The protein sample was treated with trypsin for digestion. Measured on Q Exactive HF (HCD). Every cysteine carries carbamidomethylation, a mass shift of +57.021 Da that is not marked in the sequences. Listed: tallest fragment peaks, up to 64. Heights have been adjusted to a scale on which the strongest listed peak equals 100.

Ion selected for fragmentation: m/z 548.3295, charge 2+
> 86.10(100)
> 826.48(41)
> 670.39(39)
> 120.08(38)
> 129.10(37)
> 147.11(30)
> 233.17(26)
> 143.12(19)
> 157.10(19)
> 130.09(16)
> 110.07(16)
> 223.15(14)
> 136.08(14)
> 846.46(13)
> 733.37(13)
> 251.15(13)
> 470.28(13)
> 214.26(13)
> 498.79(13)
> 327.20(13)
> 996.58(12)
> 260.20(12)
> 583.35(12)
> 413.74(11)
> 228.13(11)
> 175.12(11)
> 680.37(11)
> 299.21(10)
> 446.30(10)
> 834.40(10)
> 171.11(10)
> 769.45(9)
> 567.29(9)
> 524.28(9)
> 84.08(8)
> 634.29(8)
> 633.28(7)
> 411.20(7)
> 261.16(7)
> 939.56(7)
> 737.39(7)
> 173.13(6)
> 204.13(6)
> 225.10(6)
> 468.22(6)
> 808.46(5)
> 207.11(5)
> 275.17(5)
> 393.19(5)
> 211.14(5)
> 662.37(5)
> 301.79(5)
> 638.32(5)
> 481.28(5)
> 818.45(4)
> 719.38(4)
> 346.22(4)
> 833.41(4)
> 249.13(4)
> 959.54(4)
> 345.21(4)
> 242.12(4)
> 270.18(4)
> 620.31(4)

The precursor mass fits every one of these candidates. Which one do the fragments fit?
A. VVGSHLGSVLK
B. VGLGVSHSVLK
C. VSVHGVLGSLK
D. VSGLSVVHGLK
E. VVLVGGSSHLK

Pick B, VGLGVSHSVLK. Counting the matched b and y ions gives 6 for A, 16 for B, 4 for C, 4 for D and 4 for E.

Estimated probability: 0.99
Fragment ions: immonium K-NH3 at 84.08, immonium L/I at 86.10, immonium H at 110.07, a2 at 129.10, y1-NH3 at 130.09, int. GL-CO at 143.12, y1 at 147.11, b2 at 157.10, int. GL at 171.11, int. SH at 225.10, int. GLG at 228.13, y2 at 260.20, b3 at 270.18, a4 at 299.21, b4 at 327.20, int. VSHS at 411.20, y8^2+ at 413.74, y4 at 446.30, y9^2+ at 470.28, y10^2+ at 498.79, y5 at 583.35, y6 at 670.39, b8-H2O at 719.38, b8 at 737.39, y7 at 769.45, y8-H2O at 808.46, b9-H2O at 818.45, y8 at 826.48, y9 at 939.56, y10 at 996.58